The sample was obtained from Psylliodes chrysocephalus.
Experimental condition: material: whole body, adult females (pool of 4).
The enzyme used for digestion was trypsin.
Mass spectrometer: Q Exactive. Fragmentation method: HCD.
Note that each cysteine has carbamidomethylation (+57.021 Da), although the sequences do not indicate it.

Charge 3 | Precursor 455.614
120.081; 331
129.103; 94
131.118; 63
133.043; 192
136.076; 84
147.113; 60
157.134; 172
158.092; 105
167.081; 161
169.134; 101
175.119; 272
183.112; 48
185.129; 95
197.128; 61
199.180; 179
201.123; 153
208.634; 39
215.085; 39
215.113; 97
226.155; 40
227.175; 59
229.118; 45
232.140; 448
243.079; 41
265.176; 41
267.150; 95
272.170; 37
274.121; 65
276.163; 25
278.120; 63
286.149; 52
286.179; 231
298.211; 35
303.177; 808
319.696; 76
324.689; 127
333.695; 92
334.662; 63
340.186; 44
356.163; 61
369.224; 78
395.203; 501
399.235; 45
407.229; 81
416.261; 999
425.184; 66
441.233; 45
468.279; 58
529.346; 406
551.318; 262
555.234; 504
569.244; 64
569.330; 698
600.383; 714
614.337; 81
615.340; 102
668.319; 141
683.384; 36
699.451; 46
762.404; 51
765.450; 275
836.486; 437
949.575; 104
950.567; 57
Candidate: KPELTPVAILAGR, 99%
PTMs: none
Molecular formula: C62H109N17O17
Backbone bonds with an ion: 10 of 12
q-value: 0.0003
From protein: thioredoxin-disulfide reductase (NADPH) (PSYICH_LOCUS8574, A0A9P0GGZ1)
Order taken from the database: K1-P2, E3-L4
Ion assignments: {"internal AI-CO": 157.13, "y1-NH3": 158.09, "internal PV-CO": 169.13, "y1": 175.12, "internal AI": 185.13, "internal PV": 197.13, "internal IL-CO": 199.18, "y4 2+": 208.63, "y2-NH3": 215.11, "b2": 226.16, "internal IL": 227.18, "y2": 232.14, "y5 2+": 265.18, "b5-H2O 2+": 276.16, "y3-NH3": 286.15, "internal AIL": 298.21, "y3": 303.18, "b6-H2O 2+": 324.69, "b6 2+": 333.70, "internal PEL": 340.19, "y4-NH3": 399.24, "y4": 416.26, "internal PELT": 441.23, "b4": 468.28, "y5": 529.35, "b5-H2O": 551.32, "b5": 569.33, "y6": 600.38, "y7": 699.45, "b7": 765.45, "b8": 836.49, "b9": 949.58}